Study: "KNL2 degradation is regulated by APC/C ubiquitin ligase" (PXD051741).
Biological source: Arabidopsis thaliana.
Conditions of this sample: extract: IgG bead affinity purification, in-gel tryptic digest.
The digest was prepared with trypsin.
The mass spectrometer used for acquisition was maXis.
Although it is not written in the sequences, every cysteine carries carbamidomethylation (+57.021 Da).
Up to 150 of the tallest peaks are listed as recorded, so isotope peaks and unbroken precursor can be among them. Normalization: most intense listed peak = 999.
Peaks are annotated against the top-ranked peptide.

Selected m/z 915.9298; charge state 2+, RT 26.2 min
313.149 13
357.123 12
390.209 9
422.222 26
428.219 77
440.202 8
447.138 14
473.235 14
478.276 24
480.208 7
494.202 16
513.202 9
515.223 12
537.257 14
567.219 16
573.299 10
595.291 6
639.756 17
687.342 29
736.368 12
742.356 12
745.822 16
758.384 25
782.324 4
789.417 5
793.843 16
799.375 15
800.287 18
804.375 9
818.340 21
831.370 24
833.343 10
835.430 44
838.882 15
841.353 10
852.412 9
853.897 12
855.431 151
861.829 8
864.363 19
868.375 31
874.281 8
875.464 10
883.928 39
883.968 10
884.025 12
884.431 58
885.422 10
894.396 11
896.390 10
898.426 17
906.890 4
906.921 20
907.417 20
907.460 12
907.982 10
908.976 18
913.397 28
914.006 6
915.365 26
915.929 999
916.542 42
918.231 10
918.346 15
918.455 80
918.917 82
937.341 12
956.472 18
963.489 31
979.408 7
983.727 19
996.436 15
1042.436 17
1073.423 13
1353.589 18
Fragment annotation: 422.222 is y4+, 537.257 is y5+, 868.375 is y8+, 996.436 is y9+, 1353.589 is y12+, 745.822 is y13++, 478.276 is b5+, 736.368 is b7+, 835.430 is b8+, 963.489 is b9+, 804.375 is y8-CH4SO+, 979.408 is y9-NH3+, 793.843 is y14-NH3++, 473.235 is b9-H2O++, 883.928 is prec-CH4SO++, 906.921 is prec-H2O++, 915.929 is prec++, 884.431 is prec-CH4SO++ isotope, 907.417 is prec-H2O++ isotope
Match: GLGLHEEVQPSM(ox)DSSTK 0.90
Mods: oxidation on M12
Calculated monoisotopic mass: 1829.8465 Da
Error: -0.8 ppm
Share of listed intensity explained: 56%
Cleavages seen: 7 of 16
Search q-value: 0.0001